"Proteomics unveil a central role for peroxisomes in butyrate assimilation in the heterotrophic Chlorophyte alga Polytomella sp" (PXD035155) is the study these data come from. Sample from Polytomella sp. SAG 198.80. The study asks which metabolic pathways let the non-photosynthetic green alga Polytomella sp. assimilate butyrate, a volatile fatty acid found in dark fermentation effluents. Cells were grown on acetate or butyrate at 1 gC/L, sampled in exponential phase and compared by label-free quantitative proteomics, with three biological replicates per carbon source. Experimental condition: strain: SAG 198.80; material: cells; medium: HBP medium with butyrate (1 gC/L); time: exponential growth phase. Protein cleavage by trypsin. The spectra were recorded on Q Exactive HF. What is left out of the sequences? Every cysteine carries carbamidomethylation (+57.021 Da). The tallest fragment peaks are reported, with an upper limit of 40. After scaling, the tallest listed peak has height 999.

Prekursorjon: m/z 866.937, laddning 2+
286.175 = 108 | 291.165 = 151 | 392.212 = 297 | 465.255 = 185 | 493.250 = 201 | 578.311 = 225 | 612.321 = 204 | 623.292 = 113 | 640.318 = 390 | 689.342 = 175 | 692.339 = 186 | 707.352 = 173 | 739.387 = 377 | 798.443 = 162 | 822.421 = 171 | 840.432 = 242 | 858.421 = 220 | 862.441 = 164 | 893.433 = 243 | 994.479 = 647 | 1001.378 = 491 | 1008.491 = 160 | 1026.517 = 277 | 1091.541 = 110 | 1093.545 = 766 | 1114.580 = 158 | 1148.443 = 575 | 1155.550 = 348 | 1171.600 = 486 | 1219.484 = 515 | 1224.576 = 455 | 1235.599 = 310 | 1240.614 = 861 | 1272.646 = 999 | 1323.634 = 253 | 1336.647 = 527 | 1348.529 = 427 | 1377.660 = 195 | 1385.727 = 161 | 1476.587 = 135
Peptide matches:
- LGANHFVTWESVTSGK (0.99)
Calculated mass: 1731.8580 Da
Intensity explained: 57%
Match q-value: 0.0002
Source protein: Enoyl reductase (ER) domain-containing protein (PPAR00522_LOCUS15430, A0A7S0VAU5)
Labelled peaks: {"y11": 1240.614, "y10": 1093.545, "y9": 994.479, "b11-H2O": 1224.576, "b6": 640.318, "b7": 739.387, "b10": 1155.550, "y4": 392.212, "b9": 1026.517, "b12-H2O": 1323.634, "y8": 893.433, "b8": 840.432, "y6": 578.311, "precursor-NH3++": 858.421, "a6": 612.321, "b5": 493.250, "y12": 1377.660, "a5": 465.255, "y12++": 689.342, "y7": 707.352, "b8-H2O": 822.421, "b9-H2O": 1008.491, "y3": 291.165, "b6-NH3": 623.292}